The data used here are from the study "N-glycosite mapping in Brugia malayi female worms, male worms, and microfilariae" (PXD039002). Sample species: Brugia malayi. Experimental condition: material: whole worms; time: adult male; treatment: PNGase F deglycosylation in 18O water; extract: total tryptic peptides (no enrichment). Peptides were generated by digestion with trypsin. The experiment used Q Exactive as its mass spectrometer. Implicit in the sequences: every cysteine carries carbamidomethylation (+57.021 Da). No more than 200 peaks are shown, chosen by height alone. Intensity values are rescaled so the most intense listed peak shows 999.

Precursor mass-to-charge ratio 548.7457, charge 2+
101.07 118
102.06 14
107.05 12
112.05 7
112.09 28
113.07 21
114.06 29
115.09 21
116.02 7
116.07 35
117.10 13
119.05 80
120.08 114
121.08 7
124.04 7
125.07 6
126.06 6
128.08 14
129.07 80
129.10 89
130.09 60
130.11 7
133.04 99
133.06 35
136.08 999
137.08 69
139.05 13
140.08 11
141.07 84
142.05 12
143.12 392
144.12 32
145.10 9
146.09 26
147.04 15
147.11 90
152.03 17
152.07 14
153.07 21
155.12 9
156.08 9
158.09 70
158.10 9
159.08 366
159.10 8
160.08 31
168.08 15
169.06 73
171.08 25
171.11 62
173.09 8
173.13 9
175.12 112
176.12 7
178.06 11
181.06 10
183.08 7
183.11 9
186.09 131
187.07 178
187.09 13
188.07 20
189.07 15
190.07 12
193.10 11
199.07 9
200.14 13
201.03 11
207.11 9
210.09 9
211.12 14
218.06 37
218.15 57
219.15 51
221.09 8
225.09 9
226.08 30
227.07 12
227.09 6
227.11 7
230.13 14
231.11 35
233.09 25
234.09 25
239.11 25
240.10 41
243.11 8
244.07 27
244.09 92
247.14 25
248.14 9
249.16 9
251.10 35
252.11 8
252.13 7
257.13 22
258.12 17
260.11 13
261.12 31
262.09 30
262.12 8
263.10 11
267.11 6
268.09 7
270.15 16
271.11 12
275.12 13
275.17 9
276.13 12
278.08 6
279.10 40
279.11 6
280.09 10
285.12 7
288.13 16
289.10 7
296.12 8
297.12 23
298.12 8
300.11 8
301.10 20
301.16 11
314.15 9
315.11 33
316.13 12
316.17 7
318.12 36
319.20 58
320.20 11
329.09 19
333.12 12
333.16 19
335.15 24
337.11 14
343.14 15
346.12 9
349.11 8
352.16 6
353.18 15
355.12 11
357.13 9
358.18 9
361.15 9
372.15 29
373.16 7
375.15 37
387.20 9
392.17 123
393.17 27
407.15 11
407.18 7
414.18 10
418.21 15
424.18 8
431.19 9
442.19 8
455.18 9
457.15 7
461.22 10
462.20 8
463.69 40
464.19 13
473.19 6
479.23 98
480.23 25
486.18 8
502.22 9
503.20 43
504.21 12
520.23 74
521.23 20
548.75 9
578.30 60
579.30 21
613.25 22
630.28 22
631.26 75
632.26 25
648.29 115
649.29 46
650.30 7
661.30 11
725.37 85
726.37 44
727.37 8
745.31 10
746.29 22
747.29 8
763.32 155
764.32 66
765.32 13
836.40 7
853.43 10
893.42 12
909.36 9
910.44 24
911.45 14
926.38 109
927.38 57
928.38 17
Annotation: 175.12 y1 +R, 335.15 y2 +C, 392.17 y3 +G, 520.23 y4 +Q, 648.29 y5 +Q, 763.32 y6 +D, 926.38 y7 +Y, 463.69 y7^2, 171.11 b2 +GL, 158.09 y1-NH3, 318.12 y2-NH3, 375.15 y3-NH3, 502.22 y4-H2O, 503.20 y4-NH3, 631.26 y5-NH3, 746.29 y6-NH3, 909.36 y7-NH3, 455.18 y7-NH3^2, 316.17 b3-H2O, 431.19 b4-H2O, 143.12 a2, 548.75 precursor^2, 186.09 int QG, 190.07 int GC-CO, 218.06 int GC, 251.10 int YD-CO, 257.13 int QQ, 279.10 int YD, 314.15 int QQG, 346.12 int QGC, 407.15 int YDQ, 101.07 immonium Q, 112.09 immonium R-NH3, 133.04 immonium C(cam), 136.08 immonium Y, 137.08 immonium Y+i, 144.12 a2+i, 159.10 y1-NH3+i, 176.12 y1+i, 187.09 int QG+i, 252.11 int YD-CO+i, 393.17 y3+i, 464.19 y7^2+i, 504.21 y4-NH3+i, 521.23 y4+i, 632.26 y5-NH3+i, 649.29 y5+i, 650.30 y5+2i, 747.29 y6-NH3+i, 764.32 y6+i, 765.32 y6+2i, 927.38 y7+i, 928.38 y7+2i
Likeliest peptide: GLYDQQGCR (99%)
Mods: only the fixed ones
Elemental formula: C44H69N15O16S
Precursor mass error: +0.1 ppm
Share of listed intensity explained: 50%
Bonds covered: 7 of 8
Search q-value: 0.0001
From protein: Bm2821 (Bm2821, A0A0H5S484)
Position in protein: 55-63
Measured neutral mass: 1095.477 Da
Probably mixed in: DAGQFVCTAK [z=2] - 147.11 y1, 187.07 b2, 218.15 y2, 244.09 b3, 319.20 y3, 372.15 b4, 479.23 y4, 578.30 y5, 725.37 y6, 853.43 y7, 910.44 y8